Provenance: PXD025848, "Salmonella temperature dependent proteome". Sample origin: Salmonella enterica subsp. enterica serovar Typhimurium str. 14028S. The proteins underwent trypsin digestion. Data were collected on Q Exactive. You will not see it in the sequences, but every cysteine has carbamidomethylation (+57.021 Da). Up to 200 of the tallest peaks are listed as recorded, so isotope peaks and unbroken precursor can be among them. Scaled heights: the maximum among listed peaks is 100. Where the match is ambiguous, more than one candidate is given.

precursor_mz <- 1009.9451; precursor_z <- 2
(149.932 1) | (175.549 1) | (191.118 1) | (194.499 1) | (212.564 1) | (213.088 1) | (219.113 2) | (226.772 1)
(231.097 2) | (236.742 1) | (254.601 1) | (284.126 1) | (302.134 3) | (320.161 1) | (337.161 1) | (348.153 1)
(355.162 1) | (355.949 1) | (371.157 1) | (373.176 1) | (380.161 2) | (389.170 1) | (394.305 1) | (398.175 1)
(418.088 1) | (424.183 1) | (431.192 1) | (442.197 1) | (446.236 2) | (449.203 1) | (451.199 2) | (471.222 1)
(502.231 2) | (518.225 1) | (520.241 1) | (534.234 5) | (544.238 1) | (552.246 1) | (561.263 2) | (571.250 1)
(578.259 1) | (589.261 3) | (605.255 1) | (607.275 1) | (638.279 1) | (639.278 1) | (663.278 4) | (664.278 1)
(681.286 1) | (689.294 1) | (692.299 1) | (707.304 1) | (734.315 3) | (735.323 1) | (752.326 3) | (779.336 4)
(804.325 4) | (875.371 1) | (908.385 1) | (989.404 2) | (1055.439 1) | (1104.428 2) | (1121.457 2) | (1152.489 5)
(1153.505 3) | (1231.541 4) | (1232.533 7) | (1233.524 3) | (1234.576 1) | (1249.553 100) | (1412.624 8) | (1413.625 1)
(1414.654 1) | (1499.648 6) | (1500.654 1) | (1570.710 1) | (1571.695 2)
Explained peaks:
446.236 → y_4
561.263 → y_5 +D
692.299 → y_6 +M
779.336 → y_7 +S
908.385 → y_8 +E
1055.439 → y_9 +F
1152.489 → y_10 +P
1249.553 → y_11 +P
1412.624 → y_12 +Y
1499.648 → y_13 +S
219.113 → b_2 +FA
320.161 → b_3 +T
449.203 → b_4 +E
520.241 → b_5 +A
607.275 → b_6 +S
544.238 → y_5-NH3
1231.541 → y_11-H2O
1232.533 → y_11-NH3
431.192 → b_4-H2O
502.231 → b_5-H2O
589.261 → b_6-H2O
752.326 → b_7-H2O
191.118 → a_2
213.088 → int TE-H2O
231.097 → int TE
284.126 → int ATE-H2O
302.134 → int ATE
348.153 → int SYP
389.170 → int TEAS
471.222 → int PPFE
689.294 → int PPFESM
1413.625 → y_12 M+1
1500.654 → y_13 M+1
ID: FATEASYPPFESMDANNK
Chance of being right: 0.99
Mods: none
Formula: C89H127N21O31S
Calculated mass: 2017.8728 Da
Backbone bonds with an ion: 13 of 17
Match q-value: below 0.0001
Observed mass: 2017.876 Da